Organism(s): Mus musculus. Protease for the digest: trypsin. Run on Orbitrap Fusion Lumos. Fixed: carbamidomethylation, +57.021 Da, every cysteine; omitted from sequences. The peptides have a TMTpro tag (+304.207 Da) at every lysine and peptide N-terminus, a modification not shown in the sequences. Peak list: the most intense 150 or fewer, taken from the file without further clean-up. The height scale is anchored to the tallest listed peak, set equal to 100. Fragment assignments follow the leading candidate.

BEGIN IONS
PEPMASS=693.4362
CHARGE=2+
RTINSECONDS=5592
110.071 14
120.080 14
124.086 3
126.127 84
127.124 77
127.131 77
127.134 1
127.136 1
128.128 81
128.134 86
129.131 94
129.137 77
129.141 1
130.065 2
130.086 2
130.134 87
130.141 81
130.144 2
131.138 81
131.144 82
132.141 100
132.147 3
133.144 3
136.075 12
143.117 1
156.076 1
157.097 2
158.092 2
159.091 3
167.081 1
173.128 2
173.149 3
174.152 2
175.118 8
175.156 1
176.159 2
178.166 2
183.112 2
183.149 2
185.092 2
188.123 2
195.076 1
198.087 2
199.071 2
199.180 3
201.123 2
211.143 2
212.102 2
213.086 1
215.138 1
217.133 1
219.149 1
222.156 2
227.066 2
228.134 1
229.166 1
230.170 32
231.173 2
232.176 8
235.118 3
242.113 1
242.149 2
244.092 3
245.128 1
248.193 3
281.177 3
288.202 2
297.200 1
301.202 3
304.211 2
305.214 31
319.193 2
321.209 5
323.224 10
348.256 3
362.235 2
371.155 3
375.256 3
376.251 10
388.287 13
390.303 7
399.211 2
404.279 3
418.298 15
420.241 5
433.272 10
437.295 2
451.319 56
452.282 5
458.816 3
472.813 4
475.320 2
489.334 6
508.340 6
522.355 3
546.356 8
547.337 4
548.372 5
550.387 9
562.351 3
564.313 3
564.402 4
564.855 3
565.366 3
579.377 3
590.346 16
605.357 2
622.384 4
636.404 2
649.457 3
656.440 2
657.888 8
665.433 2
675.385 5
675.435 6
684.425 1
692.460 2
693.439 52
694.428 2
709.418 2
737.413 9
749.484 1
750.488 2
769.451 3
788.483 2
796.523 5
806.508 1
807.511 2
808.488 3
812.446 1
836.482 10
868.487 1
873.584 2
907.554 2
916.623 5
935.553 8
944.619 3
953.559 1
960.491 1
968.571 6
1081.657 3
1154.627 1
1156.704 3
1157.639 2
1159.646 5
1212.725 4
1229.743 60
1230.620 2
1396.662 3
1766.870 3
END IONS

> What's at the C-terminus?
Residue: lysine (K).

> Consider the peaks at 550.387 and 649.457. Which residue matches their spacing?
The separation is 99.070, consistent with valine (V) at residue mass 99.068.

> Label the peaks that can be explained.
120.080 immonium F, 126.127 reporter ion, 127.124 reporter ion, 127.131 reporter ion, 127.134 reporter ion, 127.136 reporter ion, 128.128 reporter ion, 128.134 reporter ion, 129.131 reporter ion, 129.137 reporter ion, 129.141 reporter ion, 130.134 reporter ion, 130.141 reporter ion, 130.144 reporter ion, 131.138 reporter ion, 131.144 reporter ion, 132.141 reporter ion, 132.147 reporter ion, 133.144 reporter ion, 305.214 tag ion, 390.303 a1, 418.298 b1, 451.319 y1, 475.320 b2, 550.387 y2, 562.351 a3, 590.346 b3, 649.457 y3, 684.425 precursor-H2O++, 693.439 precursor++, 709.418 a4, 737.413 b4, 796.523 y4, 808.488 a5, 836.482 b5, 907.554 a6, 935.553 b6, 968.571 y6

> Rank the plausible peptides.
IGDFVVK
Estimated confidence: 99%

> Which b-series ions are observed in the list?
b1, b2, b3, b4, b5 and b6.

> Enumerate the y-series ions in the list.
y1, y2, y3, y4 and y6.